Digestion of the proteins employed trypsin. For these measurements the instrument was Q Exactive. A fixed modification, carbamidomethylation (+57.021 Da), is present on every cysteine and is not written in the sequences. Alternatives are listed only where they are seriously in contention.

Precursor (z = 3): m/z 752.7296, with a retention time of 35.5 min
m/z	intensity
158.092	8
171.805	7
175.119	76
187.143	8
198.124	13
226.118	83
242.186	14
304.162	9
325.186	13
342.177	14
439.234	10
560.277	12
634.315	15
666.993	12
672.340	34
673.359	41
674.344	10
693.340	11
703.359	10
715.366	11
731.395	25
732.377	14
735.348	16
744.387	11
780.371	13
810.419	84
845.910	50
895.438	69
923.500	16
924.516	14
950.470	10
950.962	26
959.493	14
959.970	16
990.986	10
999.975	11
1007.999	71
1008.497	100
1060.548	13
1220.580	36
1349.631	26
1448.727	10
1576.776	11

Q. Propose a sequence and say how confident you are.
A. IKPQVNQVECHLHLQQER
Probability correct: 99%

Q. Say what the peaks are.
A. 1008.497 is y_16(2+) isotope, 810.419 is y_6, 226.118 is internal PQ, 175.119 is y_1, 1007.999 is y_16(2+), 895.438 is y_14(2+), 845.910 is y_13(2+), 673.359 is y_5, 1220.580 is y_9, 1349.631 is y_10, 950.962 is y_15-17(2+), 923.500 is y_7, 342.177 is internal QVN, 242.186 is b_2, 780.371 is y_12-17(2+), 325.186 is internal PQV, 198.124 is internal PQ-28, 1060.548 is y_8, 560.277 is y_4, 1576.776 is y_12, 715.366 is b_12-17(2+), 1448.727 is y_11, 950.470 is y_15-18(2+), 304.162 is y_2, 158.092 is y_1-17

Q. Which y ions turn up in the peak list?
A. y1, y2, y4, y5, y6, y7, y8, y9, y10, y11, y12, y13, y14 and y16.

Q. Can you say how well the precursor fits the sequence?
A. Against the calculated m/z of 752.7270, the error is +3.4 ppm.